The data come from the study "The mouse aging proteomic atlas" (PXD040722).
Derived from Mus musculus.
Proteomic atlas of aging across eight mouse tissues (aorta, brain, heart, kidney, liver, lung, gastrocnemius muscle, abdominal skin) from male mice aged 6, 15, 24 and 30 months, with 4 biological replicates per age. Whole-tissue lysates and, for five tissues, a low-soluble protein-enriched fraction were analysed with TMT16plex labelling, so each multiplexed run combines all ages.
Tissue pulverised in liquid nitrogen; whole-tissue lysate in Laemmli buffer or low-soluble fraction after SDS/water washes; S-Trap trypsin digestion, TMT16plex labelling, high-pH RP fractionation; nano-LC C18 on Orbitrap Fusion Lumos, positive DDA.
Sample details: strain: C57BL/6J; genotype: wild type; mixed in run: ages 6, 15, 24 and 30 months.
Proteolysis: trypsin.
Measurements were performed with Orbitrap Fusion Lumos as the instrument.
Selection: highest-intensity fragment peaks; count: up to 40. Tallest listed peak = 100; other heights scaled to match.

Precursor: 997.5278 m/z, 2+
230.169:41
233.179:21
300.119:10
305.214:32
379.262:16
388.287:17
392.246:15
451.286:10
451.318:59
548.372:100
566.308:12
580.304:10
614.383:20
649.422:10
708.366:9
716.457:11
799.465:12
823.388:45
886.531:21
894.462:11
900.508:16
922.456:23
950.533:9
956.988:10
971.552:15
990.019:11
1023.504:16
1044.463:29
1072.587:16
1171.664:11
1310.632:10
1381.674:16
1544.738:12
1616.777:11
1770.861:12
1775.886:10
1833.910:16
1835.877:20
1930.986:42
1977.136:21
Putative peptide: (tmtpro)-GW(diox)QDVTATNAYK(tmtpro) - very likely, 90%
PTMs: a TMTpro tag on the N-terminus, dioxidation on W2 and a TMTpro tag on K12
Chemical formula: C76[13C]14H138N18[15N]4O28
Theoretical neutral mass: 1993.0402 Da
Share of listed intensity explained: 36%
Cleavages seen: 9 of 11
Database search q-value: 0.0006
Taxon: Mus musculus
Observed mass: 1993.041 Da
Ion assignments: 305.214 is tag ion | 451.318 is y1 | 580.304 is b2 | 614.383 is y2 | 708.366 is b3 | 799.465 is y4 | 823.388 is b4 | 894.462 is a5 | 900.508 is y5 | 922.456 is b5 | 971.552 is y6 | 1023.504 is b6 | 1072.587 is y7 | 1171.664 is y8